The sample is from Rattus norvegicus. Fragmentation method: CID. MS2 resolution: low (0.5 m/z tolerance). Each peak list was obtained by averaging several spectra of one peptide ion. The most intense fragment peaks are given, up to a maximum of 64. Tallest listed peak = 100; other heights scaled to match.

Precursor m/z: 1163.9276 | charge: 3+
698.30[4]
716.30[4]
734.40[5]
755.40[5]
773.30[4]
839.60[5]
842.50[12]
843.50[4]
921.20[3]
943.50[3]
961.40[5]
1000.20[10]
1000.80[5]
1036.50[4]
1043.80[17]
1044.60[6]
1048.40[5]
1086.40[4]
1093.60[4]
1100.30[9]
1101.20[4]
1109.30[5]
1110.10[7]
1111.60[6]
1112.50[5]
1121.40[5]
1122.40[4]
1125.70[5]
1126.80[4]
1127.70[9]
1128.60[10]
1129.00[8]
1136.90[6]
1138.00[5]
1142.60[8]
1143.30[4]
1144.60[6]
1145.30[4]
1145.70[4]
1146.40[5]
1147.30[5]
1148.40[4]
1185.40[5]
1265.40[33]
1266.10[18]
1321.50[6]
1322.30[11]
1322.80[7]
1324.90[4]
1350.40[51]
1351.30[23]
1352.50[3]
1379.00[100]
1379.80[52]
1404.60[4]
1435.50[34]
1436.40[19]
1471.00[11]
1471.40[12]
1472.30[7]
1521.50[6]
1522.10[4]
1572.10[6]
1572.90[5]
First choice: AYITTALGGLC(+57.02)GLISSAYSITHNPADSPLEAVAR
Confidence: 99%
Other contenders: none
Molecular formula: C153H245N41O50S
Intensity explained: 48%
Protein match: NADH dehydrogenase [ubiquinone] 1 alpha subcomplex subunit 11 (Ndufa11, Q80W89)
Position in protein: 22-55
Protein's organism: Rattus norvegicus
Peak labels:
b7: 734.40
y7: 755.40
y8: 842.50
y8+i: 843.50
y17(2+): 921.20
b10-18: 943.50
b10: 961.40
y19(2+): 1000.20
y20(2+): 1043.80
y21(2+): 1100.30
y11: 1125.70
y24(2+): 1265.40
b26(2+): 1324.90
y26(2+): 1350.40
y27(2+): 1379.00
y28(2+): 1435.50
y29(2+): 1471.00
y30(2+): 1521.50